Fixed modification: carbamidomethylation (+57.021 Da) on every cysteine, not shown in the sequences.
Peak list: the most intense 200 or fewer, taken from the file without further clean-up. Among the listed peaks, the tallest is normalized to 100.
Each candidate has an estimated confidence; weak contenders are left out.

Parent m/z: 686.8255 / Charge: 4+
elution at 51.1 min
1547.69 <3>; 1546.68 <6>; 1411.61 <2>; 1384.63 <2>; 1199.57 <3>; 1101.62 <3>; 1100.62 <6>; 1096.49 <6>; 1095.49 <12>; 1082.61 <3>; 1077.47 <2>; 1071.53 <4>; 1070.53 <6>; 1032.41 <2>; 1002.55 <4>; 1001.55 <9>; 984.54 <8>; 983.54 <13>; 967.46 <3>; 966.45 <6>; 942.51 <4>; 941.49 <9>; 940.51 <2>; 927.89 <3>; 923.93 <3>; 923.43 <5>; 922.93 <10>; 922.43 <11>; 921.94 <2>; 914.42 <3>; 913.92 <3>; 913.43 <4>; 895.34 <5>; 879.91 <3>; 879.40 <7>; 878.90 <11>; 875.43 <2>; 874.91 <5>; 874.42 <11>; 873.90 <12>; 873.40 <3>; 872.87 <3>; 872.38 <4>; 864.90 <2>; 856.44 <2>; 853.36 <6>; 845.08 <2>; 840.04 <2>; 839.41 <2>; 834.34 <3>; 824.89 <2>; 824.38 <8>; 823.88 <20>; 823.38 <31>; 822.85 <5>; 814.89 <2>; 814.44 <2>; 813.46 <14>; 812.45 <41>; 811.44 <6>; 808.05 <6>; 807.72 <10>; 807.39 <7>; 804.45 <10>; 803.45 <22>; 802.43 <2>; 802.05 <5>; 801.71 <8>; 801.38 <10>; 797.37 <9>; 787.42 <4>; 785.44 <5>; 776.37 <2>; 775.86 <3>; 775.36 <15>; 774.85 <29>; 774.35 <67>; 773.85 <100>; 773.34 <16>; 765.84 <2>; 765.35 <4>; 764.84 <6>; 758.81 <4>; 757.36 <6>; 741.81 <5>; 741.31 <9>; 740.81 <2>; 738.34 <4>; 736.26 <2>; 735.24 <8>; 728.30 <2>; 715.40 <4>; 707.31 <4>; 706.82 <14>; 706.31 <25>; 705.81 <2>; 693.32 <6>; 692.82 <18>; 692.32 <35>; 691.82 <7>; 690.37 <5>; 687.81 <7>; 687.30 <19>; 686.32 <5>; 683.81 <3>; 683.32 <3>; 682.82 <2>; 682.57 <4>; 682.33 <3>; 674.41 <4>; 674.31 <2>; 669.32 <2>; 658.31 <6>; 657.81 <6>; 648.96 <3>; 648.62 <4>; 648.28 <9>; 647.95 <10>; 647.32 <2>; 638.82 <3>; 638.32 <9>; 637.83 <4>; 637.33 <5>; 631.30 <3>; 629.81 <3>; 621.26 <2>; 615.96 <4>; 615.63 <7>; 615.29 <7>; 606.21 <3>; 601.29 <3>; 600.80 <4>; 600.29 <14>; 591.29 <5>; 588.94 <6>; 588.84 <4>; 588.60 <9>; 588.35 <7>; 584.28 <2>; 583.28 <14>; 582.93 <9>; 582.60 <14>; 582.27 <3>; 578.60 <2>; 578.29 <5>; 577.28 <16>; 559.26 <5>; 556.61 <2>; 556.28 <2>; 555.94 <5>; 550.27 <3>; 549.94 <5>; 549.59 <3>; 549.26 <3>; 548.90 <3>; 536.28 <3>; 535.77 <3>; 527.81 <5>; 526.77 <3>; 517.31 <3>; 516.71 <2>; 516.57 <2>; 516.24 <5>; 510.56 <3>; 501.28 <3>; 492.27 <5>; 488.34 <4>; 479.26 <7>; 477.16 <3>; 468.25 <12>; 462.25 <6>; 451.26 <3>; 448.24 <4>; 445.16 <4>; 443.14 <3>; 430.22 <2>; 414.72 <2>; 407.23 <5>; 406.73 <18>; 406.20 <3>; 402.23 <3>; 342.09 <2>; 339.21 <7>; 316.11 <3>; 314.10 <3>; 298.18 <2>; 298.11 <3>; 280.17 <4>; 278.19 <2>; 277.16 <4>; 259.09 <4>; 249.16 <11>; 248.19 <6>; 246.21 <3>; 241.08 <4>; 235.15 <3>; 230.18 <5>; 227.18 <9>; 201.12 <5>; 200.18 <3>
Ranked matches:
* LLK(+4)EGEEPTVYS(ph)DEEEPK(+4)DESAR(+6) (very high, 99%)
Mods: a SILAC label on K3, phosphorylation on S12, a SILAC label on K18 and a heavy SILAC label on R23
Intensity explained: 59%
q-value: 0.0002
Protein: Membrane-associated progesterone receptor component 1 (PGRMC1, O00264)
Protein's organism: Homo sapiens
Measured neutral mass: 2743.273 Da
Order taken from the database: K3-E4, G5-E6, P8-T9, S21-R23
Fragment annotation: 201.12 (internal-TV), 227.18 (b(2)), 230.18 (internal-PK(+4)), 235.15 (y(2)-NH3), 241.08 (internal-EE-H2O), 246.21 (internal-LK(+4)), 259.09 (internal-EE), 280.17 (internal-PTV-H2O), 298.11 (internal-EGE-H2O), 298.18 (internal-PTV), 316.11 (internal-EGE), 339.21 (y(3)), 402.23 (b(7) 2+), 406.73 (y(7) 2+), 407.23 (y(7) 2+ M+1), 445.16 (internal-EGEE), 448.24 (internal-K(+4)EGE), 462.25 (y(8)-H2O 2+), 468.25 (y(4)), 488.34 (b(4)), 492.27 (b(9)-H2O 2+), 501.28 (b(9) 2+), 526.77 (y(9)-H2O 2+), 535.77 (y(9) 2+), 536.28 (y(9) 2+ M+1), 548.90 (y(13) 3+), 583.28 (y(5)), 584.28 (y(5) M+1), 591.29 (y(10)-H2O 2+), 600.29 (y(10) 2+), 600.80 (y(10) 2+ M+1), 647.95 (y(16) 3+), 648.28 (y(16) 3+ M+1), 657.81 (y(11) 2+), 658.31 (y(11) 2+ M+1), 674.41 (b(6)), 682.33 (prec-H2O 4+), 682.57 (prec-NH3 4+), 682.82 (prec-NH3 4+ M+1), 692.32 (y(12)-H3PO4 2+), 692.82 (y(12)-H3PO4 2+ M+1), 693.32 (y(12)-H3PO4 2+ M+2), 715.40 (y(6)), 741.31 (y(12) 2+), 741.81 (y(12) 2+ M+1), 764.84 (b(13)-NH3 2+), 765.35 (b(13)-NH3 2+ M+1), 765.84 (b(13)-NH3 2+ M+2), 773.34 (b(13) 2+), 773.85 (y(13)-H3PO4 2+), 774.35 (y(13)-H3PO4 2+ M+1), 774.85 (y(13)-H3PO4 2+ M+2), 775.36 (y(13)-H3PO4 2+ M+3), 785.44 (b(7)-H2O), 803.45 (b(7)), 804.45 (b(7) M+1), 812.45 (y(7)), 813.46 (y(7) M+1), 823.38 (y(14)-H3PO4 2+), 823.88 (y(14)-H3PO4 2+ M+1), 824.38 (y(14)-H3PO4 2+ M+2), 824.89 (y(14)-H3PO4 2+ M+3), 840.04 (y(21) 3+), 872.38 (y(14) 2+), 872.87 (y(14) 2+ M+1), 873.90 (y(15)-H3PO4 2+), 922.43 (y(16)-H3PO4 2+), 922.93 (y(16)-H3PO4 2+ M+1), 923.43 (y(16)-H3PO4 2+ M+2), 923.93 (y(16)-H3PO4 2+ M+3), 941.49 (y(8)), 966.45 (b(17)-H3PO4 2+), 983.54 (b(9)-H2O), 984.54 (b(9)-H2O M+1), 1001.55 (b(9)), 1002.55 (b(9) M+1), 1070.53 (y(9)), 1071.53 (y(9) M+1), 1082.61 (b(10)-H2O), 1100.62 (b(10)), 1101.62 (b(10) M+1), 1199.57 (y(10)), 1546.68 (y(13)-H3PO4), 1547.69 (y(13)-H3PO4 M+1)

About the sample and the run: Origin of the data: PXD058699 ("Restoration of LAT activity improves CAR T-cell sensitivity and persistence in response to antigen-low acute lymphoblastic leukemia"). organism=Homo sapiens. Experimental condition: strain: Jurkat (CD22BBz CAR clone) co-incubated with NALM6; material: cells; time: 15 min co-incubation; extract: phosphopeptides (TiO2 and Fe-NTA enrichment); fraction: high pH fraction 6. Protein digestion was performed with trypsin. Fragmentation: HCD; instrument: Q Exactive HF-X.